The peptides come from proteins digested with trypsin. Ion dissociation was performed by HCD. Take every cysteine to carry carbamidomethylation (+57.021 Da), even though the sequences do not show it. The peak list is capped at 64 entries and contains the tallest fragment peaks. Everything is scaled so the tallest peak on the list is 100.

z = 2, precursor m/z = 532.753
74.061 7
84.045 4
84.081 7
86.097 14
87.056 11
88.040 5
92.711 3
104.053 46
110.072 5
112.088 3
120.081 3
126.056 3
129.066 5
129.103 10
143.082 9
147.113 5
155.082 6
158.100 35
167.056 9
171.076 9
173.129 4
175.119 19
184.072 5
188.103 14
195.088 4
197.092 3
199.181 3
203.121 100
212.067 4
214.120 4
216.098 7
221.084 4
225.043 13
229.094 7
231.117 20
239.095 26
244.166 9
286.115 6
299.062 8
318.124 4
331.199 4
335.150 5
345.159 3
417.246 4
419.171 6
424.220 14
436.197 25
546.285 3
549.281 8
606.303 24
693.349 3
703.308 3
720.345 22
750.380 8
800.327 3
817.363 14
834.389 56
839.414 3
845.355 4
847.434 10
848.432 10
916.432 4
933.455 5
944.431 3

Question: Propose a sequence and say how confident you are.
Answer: MVNNGITCR (0.99)

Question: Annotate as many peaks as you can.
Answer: y1 +R at 175.119, y2 +C at 335.150, y3 +T at 436.197, y4 +I at 549.281, y5 +G at 606.303, y6 +N at 720.345, y7 +N at 834.389, y8 +V at 933.455, b2 +MV at 231.117, b3 +N at 345.159, y2-NH3 at 318.124, y3-NH3 at 419.171, y7-NH3 at 817.363, y8-NH3 at 916.432, a2 at 203.121, int. VN at 214.120, int. NN at 229.094, int. NNG at 286.115, Imm-T at 74.061, Imm-L/I at 86.097, Imm-N at 87.056, Imm-M at 104.053, Imm-R-NH3 at 112.088